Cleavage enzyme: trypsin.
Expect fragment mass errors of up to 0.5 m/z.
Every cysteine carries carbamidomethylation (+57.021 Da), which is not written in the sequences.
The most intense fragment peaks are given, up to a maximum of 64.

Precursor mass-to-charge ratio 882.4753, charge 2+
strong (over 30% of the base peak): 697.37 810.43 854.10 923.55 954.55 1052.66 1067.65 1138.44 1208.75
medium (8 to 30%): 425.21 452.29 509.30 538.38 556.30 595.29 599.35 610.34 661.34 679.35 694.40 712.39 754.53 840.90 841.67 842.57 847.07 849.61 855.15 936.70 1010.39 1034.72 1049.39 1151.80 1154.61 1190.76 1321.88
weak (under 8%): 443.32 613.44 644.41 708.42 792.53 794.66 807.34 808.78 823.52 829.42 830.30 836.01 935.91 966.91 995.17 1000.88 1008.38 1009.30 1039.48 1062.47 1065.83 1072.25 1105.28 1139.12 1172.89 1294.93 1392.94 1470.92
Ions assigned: {"y4": 452.29, "y5": 509.30, "y6": 610.34, "y7": 697.37, "y8": 810.43, "y9": 923.55, "y10": 1052.66, "y11": 1151.80, "y12": 1208.75, "y13": 1321.88, "y13++": 661.34, "y14": 1392.94, "b4": 443.32, "b5": 556.30, "b6": 613.44, "b7": 712.39, "b9": 954.55, "b10": 1067.65, "b11": 1154.61, "b15": 1470.92, "y7-H2O": 679.35, "y8-H2O": 792.53, "y12-H2O": 1190.76, "b4-H2O": 425.21, "b5-H2O": 538.38, "b6-H2O": 595.29, "b7-H2O": 694.40, "b8-H2O": 823.52}
Likeliest peptide: ELEALGVEILSTGGTFK (0.99)
Modified residues: none
Molecular formula: C79H130N18O27
Calculated monoisotopic mass: 1762.9353 Da
Mass error: +0.4 ppm
Matched intensity: 66%
Bond coverage: 12 of 16
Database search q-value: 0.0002
Observed mass: 1762.936 Da
Order taken from the database: E1-E3, G14-T15, F16-K17